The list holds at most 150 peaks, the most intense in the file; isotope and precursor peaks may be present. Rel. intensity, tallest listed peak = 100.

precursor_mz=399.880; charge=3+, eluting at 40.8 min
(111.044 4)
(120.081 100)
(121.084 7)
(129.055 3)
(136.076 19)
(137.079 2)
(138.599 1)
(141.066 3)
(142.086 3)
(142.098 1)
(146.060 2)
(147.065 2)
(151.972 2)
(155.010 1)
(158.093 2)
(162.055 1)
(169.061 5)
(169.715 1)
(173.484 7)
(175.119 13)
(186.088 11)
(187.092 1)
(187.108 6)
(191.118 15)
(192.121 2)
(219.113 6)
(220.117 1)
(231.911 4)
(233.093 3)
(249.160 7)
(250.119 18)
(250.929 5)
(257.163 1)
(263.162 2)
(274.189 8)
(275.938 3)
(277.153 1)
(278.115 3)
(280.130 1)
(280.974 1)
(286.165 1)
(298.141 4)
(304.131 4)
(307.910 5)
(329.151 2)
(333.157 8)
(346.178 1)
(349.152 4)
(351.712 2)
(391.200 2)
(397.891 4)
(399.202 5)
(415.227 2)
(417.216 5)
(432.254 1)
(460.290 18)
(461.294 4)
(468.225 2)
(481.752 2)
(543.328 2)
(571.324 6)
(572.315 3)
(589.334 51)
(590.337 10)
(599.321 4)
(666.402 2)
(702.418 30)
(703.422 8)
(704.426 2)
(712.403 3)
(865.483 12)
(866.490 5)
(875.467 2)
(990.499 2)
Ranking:
1) FANYIEK(cm)VR (favoured, 75%)
Marked peaks: {"120.081": "Imm-F", "121.084": "Imm-F isotope", "136.076": "Imm-Y", "137.079": "Imm-Y isotope", "158.093": "y1-NH3", "175.119": "y1", "186.088": "internal-AN", "187.092": "internal-AN isotope", "191.118": "a2", "192.121": "a2 isotope", "219.113": "b2", "220.117": "b2 isotope", "250.119": "internal-NY-CO", "257.163": "y2-NH3", "274.189": "y2", "278.115": "internal-NY", "286.165": "y4-H2O++", "333.157": "b3", "349.152": "internal-ANY", "351.712": "y5++", "391.200": "internal-NYI", "460.290": "y3", "461.294": "y3 isotope", "481.752": "y7-NH3++", "571.324": "y4-H2O", "589.334": "y4", "590.337": "y4 isotope", "599.321": "precursor++", "702.418": "y5", "703.422": "y5 isotope", "704.426": "y5 2nd isotope", "865.483": "y6", "866.490": "y6 isotope"}

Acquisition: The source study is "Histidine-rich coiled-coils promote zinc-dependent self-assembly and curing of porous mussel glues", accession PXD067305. The sample was obtained from Mytilus edulis. The protease used was trypsin. The instrument used was Orbitrap Fusion.